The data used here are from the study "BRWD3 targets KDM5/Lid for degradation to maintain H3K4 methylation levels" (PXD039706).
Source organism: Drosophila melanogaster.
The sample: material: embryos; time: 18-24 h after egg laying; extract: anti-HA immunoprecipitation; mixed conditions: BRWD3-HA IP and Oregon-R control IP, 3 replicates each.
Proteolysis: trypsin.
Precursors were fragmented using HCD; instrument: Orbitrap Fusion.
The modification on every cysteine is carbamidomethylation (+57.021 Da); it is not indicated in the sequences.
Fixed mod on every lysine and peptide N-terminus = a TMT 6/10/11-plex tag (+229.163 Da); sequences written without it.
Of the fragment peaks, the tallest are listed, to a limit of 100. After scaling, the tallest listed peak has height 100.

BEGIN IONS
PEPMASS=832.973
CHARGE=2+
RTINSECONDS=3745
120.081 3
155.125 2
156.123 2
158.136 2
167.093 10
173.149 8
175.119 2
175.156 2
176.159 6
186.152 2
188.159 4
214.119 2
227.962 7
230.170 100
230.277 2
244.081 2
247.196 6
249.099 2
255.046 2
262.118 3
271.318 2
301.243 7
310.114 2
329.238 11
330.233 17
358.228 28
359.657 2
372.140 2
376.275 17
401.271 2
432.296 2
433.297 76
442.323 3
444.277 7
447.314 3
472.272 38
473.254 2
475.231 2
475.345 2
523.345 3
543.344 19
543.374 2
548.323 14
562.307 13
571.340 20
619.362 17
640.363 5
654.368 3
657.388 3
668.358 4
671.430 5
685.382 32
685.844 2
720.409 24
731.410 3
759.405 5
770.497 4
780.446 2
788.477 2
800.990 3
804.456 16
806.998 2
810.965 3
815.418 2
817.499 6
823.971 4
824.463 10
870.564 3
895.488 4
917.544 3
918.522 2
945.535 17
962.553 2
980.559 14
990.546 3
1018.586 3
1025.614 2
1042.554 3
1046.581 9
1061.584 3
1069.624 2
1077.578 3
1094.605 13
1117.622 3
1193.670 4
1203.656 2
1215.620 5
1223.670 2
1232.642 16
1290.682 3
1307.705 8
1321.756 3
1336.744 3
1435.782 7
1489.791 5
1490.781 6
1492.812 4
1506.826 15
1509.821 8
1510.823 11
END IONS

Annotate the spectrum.
230.170 → whole tag
433.297 → y2
472.272 → b2
685.382 → b4
358.228 → b1
720.409 → y5
571.340 → b3
543.344 → a3
330.233 → a1
619.362 → y4
376.275 → y1
945.535 → b6
1232.642 → b9
548.323 → y3
980.559 → y7
1094.605 → y8
824.463 → p-17(2+)
1046.581 → b7
1307.705 → y10
444.277 → a2
1215.620 → b9-17
668.358 → b4-17
1193.670 → y9
823.971 → p-18(2+)
262.118 → int. NF
917.544 → a6
1117.622 → b8
1290.682 → y10-17
657.388 → a4
1018.586 → a7
120.081 → imm(F)
1077.578 → y8-17
815.418 → b5-17
475.231 → int. NVNF
962.553 → y7-18
214.119 → int. NV

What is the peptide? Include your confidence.
QNVNFLTADGK, almost certain, 99%

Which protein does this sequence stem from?
Endoplasmic reticulum protein 44, isoform A (ERp44, Q95TL8), residues 299 to 309.

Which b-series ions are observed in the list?
b1, b2, b3, b4, b6, b7, b8 and b9.